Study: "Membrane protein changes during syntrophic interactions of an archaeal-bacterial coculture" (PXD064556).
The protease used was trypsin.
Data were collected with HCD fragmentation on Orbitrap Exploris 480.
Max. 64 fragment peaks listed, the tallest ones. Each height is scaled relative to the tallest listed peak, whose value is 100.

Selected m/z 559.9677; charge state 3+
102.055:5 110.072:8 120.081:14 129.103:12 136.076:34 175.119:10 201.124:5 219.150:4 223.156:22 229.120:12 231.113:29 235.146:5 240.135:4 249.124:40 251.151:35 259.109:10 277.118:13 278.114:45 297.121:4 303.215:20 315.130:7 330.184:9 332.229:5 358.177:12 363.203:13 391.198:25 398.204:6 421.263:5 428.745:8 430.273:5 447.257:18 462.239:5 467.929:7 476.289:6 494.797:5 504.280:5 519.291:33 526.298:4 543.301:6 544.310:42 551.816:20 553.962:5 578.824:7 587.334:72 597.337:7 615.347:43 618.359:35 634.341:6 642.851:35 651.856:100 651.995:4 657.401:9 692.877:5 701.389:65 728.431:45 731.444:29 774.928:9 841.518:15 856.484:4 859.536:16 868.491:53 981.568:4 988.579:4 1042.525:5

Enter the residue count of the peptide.
14 residues in total.

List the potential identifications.
EFVEANEKIVSEKR
Estimated confidence: very strong, 99%

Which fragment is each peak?
175.119 [y1], 303.215 [y2], 519.291 [y4], 618.359 [y5], 731.444 [y6], 859.536 [y7], 430.273 [y7++], 988.579 [y8], 494.797 [y8++], 551.816 [y9++], 587.334 [y10++], 651.856 [y11++], 701.389 [y12++], 467.929 [y12+++], 774.928 [y13++], 277.118 [b2], 421.263 [y7-H2O++], 543.301 [y9-NH3++], 578.824 [y10-NH3++], 642.851 [y11-H2O++], 692.877 [y12-NH3++], 259.109 [b2-H2O], 358.177 [b3-H2O], 1042.525 [b9-H2O], 102.055 [a1], 249.124 [a2], 553.962 [p-H2O+++], 201.124 [VE-CO internal], 229.120 [VE internal], 297.121 [EAN-H2O internal], 315.130 [EAN internal], 120.081 [immonium F]